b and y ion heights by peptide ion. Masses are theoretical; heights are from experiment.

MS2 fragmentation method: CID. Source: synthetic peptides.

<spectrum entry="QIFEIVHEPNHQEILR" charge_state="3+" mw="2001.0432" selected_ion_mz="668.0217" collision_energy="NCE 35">
<mz>201.147 242.150 288.203 389.218 398.227 401.287 434.240 455.249 498.761 503.775 518.261 530.330 547.287 568.296 604.309 631.345 636.826 658.388 672.838 686.360 730.413 736.868 742.902 795.447 801.389 807.423 867.472 880.958 909.490 914.473 937.500 996.515 1006.543 1093.568 1135.585 1207.611 1272.644</mz>
<intensity>3 25 10 11 48 28 6 62 10 229 10 57 14 107 37 42 286 209 9 286 9 16 209 22 24 170 13 1000 13 25 29 12 86 15 10 4 1</intensity>
<label>"y3²⁺" "b2" "y2" "b3" "y6²⁺" "y3" "b7²⁺" "y7²⁺" "b8²⁺" "y8²⁺" "b4" "y4" "b9²⁺" "y9²⁺" "b10²⁺" "b5" "y10²⁺" "y5" "b11²⁺" "y11²⁺" "b6" "b12²⁺" "y12²⁺" "y6" "b13²⁺" "y13²⁺" "b7" "y14²⁺" "y7" "b15²⁺" "y15²⁺" "b8" "y8" "b9" "y9" "b10" "y10"</label>
</spectrum>

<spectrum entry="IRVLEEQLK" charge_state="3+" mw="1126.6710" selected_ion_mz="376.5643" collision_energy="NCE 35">
<mz>147.113 185.134 241.676 259.153 260.197 270.192 306.197 323.674 369.261 370.719 388.255 429.750 434.748 482.345 491.290 507.801 517.298 611.388 646.341 740.430 759.425 858.493 868.489</mz>
<intensity>67 41 165 46 79 105 450 55 252 1000 117 36 86 318 42 253 639 108 448 10 6 1 20</intensity>
<label>"y1" "b3²⁺" "b4²⁺" "y4²⁺" "y2" "b2" "b5²⁺" "y5²⁺" "b3" "b6²⁺" "y3" "y7²⁺" "b7²⁺" "b4" "b8²⁺" "y8²⁺" "y4" "b5" "y5" "b6" "y6" "y7" "b7"</label>
</spectrum>

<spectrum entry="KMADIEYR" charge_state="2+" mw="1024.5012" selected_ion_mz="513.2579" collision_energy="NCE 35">
<mz>175.119 260.143 280.149 331.180 338.182 348.172 383.690 426.202 446.207 449.210 467.225 559.291 580.309 688.333 695.336 766.373 851.397 897.413</mz>
<intensity>292 63 10 42 786 15 24 42 253 64 182 49 473 327 228 937 49 1000</intensity>
<label>"y1" "b2" "b5²⁺" "b3" "y2" "y5²⁺" "y6²⁺" "b7²⁺" "b4" "y7²⁺" "y3" "b5" "y4" "b6" "y5" "y6" "b7" "y7"</label>
</spectrum>

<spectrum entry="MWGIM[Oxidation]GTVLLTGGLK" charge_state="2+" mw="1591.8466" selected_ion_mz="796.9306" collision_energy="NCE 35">
<mz>260.197 317.218 318.127 351.231 374.240 375.149 451.289 475.287 488.233 553.318 588.372 635.268 638.371 692.289 701.456 731.410 800.524 892.406 901.572 958.593 1005.490 1105.629 1118.574 1218.713 1219.621 1275.734 1276.643 1333.664 1446.748 1461.813</mz>
<intensity>251 46 23 54 57 969 27 67 406 325 114 136 87 110 338 231 6 57 38 49 63 498 31 1000 378 30 24 794 773 27</intensity>
<label>"y2" "y3" "b2" "y7²⁺" "y4" "b3" "y9²⁺" "y5" "b4" "y11²⁺" "y6" "b5" "y13²⁺" "b6" "y7" "y14²⁺" "y8" "b8" "y9" "y10" "b9" "y11" "b10" "y12" "b11" "y13" "b12" "b13" "b14" "y14"</label>
</spectrum>

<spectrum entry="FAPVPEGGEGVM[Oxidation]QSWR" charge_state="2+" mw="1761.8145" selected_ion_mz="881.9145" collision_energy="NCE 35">
<mz>316.166 361.198 415.234 448.230 512.287 533.243 576.289 626.275 641.329 674.801 698.351 723.324 724.335 755.372 822.393 884.415 1008.457 1040.505 1065.478 1122.500 1187.540 1251.542 1315.599 1348.595 1402.631 1447.663 1544.716 1588.710</mz>
<intensity>27 9 83 15 2 1 23 10 20 1000 18 62 21 13 22 1 13 29 32 79 22 15 12 741 6 15 11 9</intensity>
<label>"b3" "y2" "b4" "y3" "b5" "y9²⁺" "y4" "y11²⁺" "b6" "y12²⁺" "b7" "y5" "y13²⁺" "b8" "y6" "b9" "y8" "b11" "y9" "y10" "b12" "y11" "b13" "y12" "b14" "y13" "y14" "b15"</label>
</spectrum>

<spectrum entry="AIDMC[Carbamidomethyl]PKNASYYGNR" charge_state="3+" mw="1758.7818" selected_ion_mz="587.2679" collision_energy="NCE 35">
<mz>175.119 185.128 255.127 289.162 300.155 336.659 346.183 380.175 415.693 431.196 465.712 501.231 509.247 536.762 544.747 591.227 626.278 665.304 672.310 688.279 707.810 730.824 759.342 788.338 793.342 816.374 830.379 844.880 930.417 944.422 1001.454 1088.486 1169.570 1251.550</mz>
<intensity>9 37 19 6 51 46 156 12 20 18 7 70 243 10 84 6 78 76 149 2 104 97 69 1000 4 15 14 8 4 17 14 26 1 12</intensity>
<label>"y1" "b2" "y4²⁺" "y2" "b3" "y5²⁺" "y3" "y6²⁺" "y7²⁺" "b4" "b8²⁺" "b9²⁺" "y4" "y9²⁺" "b10²⁺" "b5" "b11²⁺" "y11²⁺" "y5" "b6" "b12²⁺" "y12²⁺" "y6" "y13²⁺" "b14²⁺" "b7" "y7" "y14²⁺" "b8" "y8" "b9" "b10" "y10" "b11"</label>
</spectrum>

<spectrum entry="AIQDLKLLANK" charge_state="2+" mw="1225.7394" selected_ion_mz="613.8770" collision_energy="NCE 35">
<mz>185.128 261.156 313.187 332.193 335.200 343.732 391.742 400.274 428.214 445.277 448.284 457.787 521.816 541.298 558.361 578.358 669.393 686.456 782.477 799.540 895.561 914.567 966.598 1042.625 1080.641 1155.710</mz>
<intensity>51 162 96 259 3 5 11 49 284 314 29 32 1000 229 428 220 96 450 316 451 286 583 228 413 87 1</intensity>
<label>"b2" "y2" "b3" "y3" "b6²⁺" "y6²⁺" "b7²⁺" "y7²⁺" "b4" "y4" "b8²⁺" "y8²⁺" "y9²⁺" "b5" "y5" "y10²⁺" "b6" "y6" "b7" "y7" "b8" "y8" "b9" "y9" "b10" "y10"</label>
</spectrum>

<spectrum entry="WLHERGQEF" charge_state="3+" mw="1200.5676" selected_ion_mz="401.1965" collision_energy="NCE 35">
<mz>166.086 219.118 295.129 300.171 318.659 383.180 423.187 437.230 451.709 454.230 480.209 508.251 518.752 566.272 636.310 722.373 765.353 779.395 907.453</mz>
<intensity>241 3 8 16 25 100 2 16 26 84 6 148 1000 8 14 2 2 1 1</intensity>
<label>"y1" "b3²⁺" "y2" "b2" "y5²⁺" "y6²⁺" "y3" "b3" "y7²⁺" "b7²⁺" "y4" "y8²⁺" "b8²⁺" "b4" "y5" "b5" "y6" "b6" "b7"</label>
</spectrum>

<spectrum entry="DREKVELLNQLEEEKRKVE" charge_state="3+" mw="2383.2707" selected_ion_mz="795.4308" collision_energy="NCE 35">
<mz>247.129 265.140 266.166 272.135 330.214 375.224 379.196 394.735 401.178 435.738 492.280 523.777 529.273 531.325 549.301 580.320 613.330 628.341 644.349 659.420 669.872 701.370 757.384 788.462 798.915 814.454 863.436 870.468 878.976 917.505 927.484 928.510 983.552 992.557 1005.534 1046.548 1057.079 1069.582 1097.595 1119.116 1135.129 1159.632 1225.654 1287.690 1338.738 1401.733 1467.780 1514.817 1596.823 1725.865</mz>
<intensity>5 2 7 11 21 25 8 20 20 14 33 19 26 96 29 40 39 45 28 152 46 117 1000 44 14 59 76 65 48 123 72 38 94 46 73 178 60 51 59 13 4 101 25 23 13 23 11 5 11 5</intensity>
<label>"y2" "b4²⁺" "y4²⁺" "b2" "y5²⁺" "y3" "b6²⁺" "y6²⁺" "b3" "b7²⁺" "b8²⁺" "y8²⁺" "b4" "y4" "b9²⁺" "y9²⁺" "b10²⁺" "b5" "y10²⁺" "y5" "b11²⁺" "y11²⁺" "b6" "y6" "b13²⁺" "y13²⁺" "b14²⁺" "b7" "y14²⁺" "y7" "b15²⁺" "y15²⁺" "b8" "y16²⁺" "b16²⁺" "y8" "y17²⁺" "b17²⁺" "b9" "b18²⁺" "y18²⁺" "y9" "b10" "y10" "b11" "y11" "b12" "y12" "b13" "b14"</label>
</spectrum>

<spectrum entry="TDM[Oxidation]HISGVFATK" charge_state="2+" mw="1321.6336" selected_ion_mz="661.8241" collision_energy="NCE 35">
<mz>217.082 248.160 319.198 351.150 355.198 364.117 429.195 466.266 480.269 501.176 538.247 553.787 565.334 588.771 611.300 614.260 622.356 701.292 709.388 758.314 822.472 857.382 959.531 1004.451 1075.488 1106.566 1176.535 1221.593</mz>
<intensity>6 50 67 3 11 26 22 160 97 110 35 1000 38 32 98 401 160 60 768 23 360 119 227 62 122 25 64 1</intensity>
<label>"b2" "y2" "y3" "b6²⁺" "y7²⁺" "b3" "b8²⁺" "y4" "y9²⁺" "b4" "b10²⁺" "y10²⁺" "y5" "b11²⁺" "y11²⁺" "b5" "y6" "b6" "y7" "b7" "y8" "b8" "y9" "b9" "b10" "y10" "b11" "y11"</label>
</spectrum>

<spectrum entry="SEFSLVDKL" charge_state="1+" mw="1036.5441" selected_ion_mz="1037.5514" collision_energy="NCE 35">
<mz>364.150 375.224 451.182 474.292 564.266 587.376 663.335 674.408 778.362 821.477 906.457</mz>
<intensity>386 318 132 490 677 199 870 298 663 1000 381</intensity>
<label>"b3" "y3" "b4" "y4" "b5" "y5" "b6" "y6" "b7" "y7" "b8"</label>
</spectrum>

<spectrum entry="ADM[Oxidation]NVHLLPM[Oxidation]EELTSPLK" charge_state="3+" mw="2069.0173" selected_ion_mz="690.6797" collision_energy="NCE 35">
<mz>260.197 273.168 334.107 342.642 357.250 394.232 399.184 444.282 448.150 455.726 504.253 532.271 545.329 547.218 577.770 580.797 637.339 642.292 658.413 684.277 706.813 762.411 763.355 787.456 797.361 811.945 813.879 857.395 868.966 905.921 910.445 916.499 942.484 962.463 999.997 1007.498 1063.534 1154.533 1160.587 1273.671 1283.576 1386.755 1626.750</mz>
<intensity>7 1 4 3 18 1 20 64 13 45 23 4 83 32 16 1000 20 36 84 23 43 59 62 41 23 14 38 17 20 21 442 33 31 26 2 1 20 7 89 1 2 1 1</intensity>
<label>"y2" "y5²⁺" "b3" "b6²⁺" "y3" "y7²⁺" "b7²⁺" "y4" "b4" "b8²⁺" "b9²⁺" "y9²⁺" "y5" "b5" "b10²⁺" "y10²⁺" "y11²⁺" "b11²⁺" "y6" "b6" "b12²⁺" "y13²⁺" "b13²⁺" "y7" "b7" "y14²⁺" "b14²⁺" "b15²⁺" "y15²⁺" "b16²⁺" "b8" "y8" "y16²⁺" "b17²⁺" "y17²⁺" "b9" "y9" "b10" "y10" "y11" "b11" "y12" "b14"</label>
</spectrum>

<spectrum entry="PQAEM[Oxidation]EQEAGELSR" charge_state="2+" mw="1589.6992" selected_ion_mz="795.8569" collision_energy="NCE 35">
<mz>226.119 262.151 297.156 375.235 381.193 426.198 504.278 561.299 573.234 632.336 683.301 702.276 747.330 761.379 830.335 889.437 959.378 1018.480 1030.415 1087.436 1165.515 1216.479 1294.558 1329.563 1365.595 1416.595 1493.654</mz>
<intensity>87 111 133 246 5 201 154 576 100 731 26 164 104 402 147 374 261 424 206 43 534 183 349 99 1000 69 16</intensity>
<label>"b2" "y2" "b3" "y3" "y7²⁺" "b4" "y4" "y5" "b5" "y6" "y12²⁺" "b6" "y13²⁺" "y7" "b7" "y8" "b8" "y9" "b9" "b10" "y10" "b11" "y11" "b12" "y12" "b13" "y13"</label>
</spectrum>